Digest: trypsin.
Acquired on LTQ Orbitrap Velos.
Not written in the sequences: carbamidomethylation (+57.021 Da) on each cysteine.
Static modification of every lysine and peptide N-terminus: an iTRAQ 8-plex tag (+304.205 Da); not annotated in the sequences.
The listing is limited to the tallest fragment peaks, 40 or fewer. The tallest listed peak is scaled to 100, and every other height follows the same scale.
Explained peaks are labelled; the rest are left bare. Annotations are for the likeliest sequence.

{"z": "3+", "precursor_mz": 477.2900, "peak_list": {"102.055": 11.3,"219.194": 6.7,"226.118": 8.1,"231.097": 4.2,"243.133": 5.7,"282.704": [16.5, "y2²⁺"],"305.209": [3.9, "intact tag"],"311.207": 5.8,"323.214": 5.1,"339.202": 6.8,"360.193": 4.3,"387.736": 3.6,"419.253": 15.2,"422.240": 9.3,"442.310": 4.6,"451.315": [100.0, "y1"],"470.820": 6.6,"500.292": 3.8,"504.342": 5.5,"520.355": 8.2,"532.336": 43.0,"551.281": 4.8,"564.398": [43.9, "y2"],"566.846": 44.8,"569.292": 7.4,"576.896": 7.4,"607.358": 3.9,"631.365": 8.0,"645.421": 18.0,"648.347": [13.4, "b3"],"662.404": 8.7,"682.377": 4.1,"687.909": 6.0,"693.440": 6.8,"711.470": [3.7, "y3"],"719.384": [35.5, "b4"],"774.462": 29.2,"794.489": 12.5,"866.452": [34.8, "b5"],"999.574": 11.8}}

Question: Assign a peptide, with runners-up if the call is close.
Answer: DLDAFIK [fairly high]

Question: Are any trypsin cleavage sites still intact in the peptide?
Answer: No missed sites.

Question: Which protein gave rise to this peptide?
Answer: ABC transporter domain-containing protein (PTTT1_LOCUS16744, A0A8J9X2W3), residues 741 to 747; number of other genes with the same peptide: 1.

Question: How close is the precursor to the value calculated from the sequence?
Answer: The calculated m/z comes out at 477.2885, for an error of +3.1 ppm.

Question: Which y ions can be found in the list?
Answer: y1, y2 and y3.